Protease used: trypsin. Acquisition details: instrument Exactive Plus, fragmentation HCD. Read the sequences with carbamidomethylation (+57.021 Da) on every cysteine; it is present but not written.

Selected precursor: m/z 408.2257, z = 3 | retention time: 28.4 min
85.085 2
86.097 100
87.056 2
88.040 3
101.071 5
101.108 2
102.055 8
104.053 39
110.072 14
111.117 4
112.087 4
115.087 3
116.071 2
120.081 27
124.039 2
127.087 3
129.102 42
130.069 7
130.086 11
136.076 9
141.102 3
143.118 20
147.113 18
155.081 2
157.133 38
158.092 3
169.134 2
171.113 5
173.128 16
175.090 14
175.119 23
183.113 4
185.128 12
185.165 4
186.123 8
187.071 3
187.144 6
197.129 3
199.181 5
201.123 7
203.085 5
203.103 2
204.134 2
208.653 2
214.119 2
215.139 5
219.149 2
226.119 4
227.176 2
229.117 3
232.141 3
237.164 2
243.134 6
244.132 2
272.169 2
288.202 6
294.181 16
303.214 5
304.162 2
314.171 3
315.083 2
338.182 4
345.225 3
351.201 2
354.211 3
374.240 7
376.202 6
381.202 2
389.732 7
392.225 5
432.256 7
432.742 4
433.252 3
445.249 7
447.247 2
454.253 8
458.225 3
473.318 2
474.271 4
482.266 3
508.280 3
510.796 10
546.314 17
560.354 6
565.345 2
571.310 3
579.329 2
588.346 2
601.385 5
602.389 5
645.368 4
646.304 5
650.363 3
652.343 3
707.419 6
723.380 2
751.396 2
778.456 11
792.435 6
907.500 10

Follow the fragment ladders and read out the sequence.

The neutral mass is 1221.655 Da for the 3+ precursor at m/z 408.2257.

For the y series, read from the C-terminus and start from water plus a proton (19.018):
y1 147.113: +128.095 = K
y2 303.214: +156.101 = R
y3 432.256: +129.042 = E
y4 560.354: +128.098 = K
y5 707.419: +147.065 = F
y6 778.456: +71.037 = A
y7 907.500: +129.044 = E
How far from the last y ion to MH+? 315.16 = a gap, left open

The steps fix [315.16]EAFKERK, where a mass stands for residues that they leave open.

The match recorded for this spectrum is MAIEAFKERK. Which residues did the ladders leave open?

315.16 = MAI (calculated 315.162)
Whole peptide: calculated 1221.654 Da, measured 1221.655.

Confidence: 99%
Annotation: 86.10 (imm. L/I); 101.11 (imm. K); 102.06 (imm. E); 104.05 (imm. M); 112.09 (imm. R-NH3); 120.08 (imm. F); 129.10 (y1-H2O); 130.09 (y1-NH3); 147.11 (y1); 157.13 (internal-AI-CO); 175.09 (a2); 185.13 (internal-AI); 203.09 (b2); 215.14 (internal-IE-CO); 243.13 (internal-IE); 272.17 (y4-NH3 2+); 303.21 (y2); 314.17 (internal-AIE); 354.21 (y5 2+); 389.73 (y6 2+); 432.26 (y3); 445.25 (y7-H2O 2+); 454.25 (y7 2+); 510.80 (y8 2+); 546.31 (y9 2+); 560.35 (y4); 707.42 (y5); 778.46 (y6); 907.50 (y7)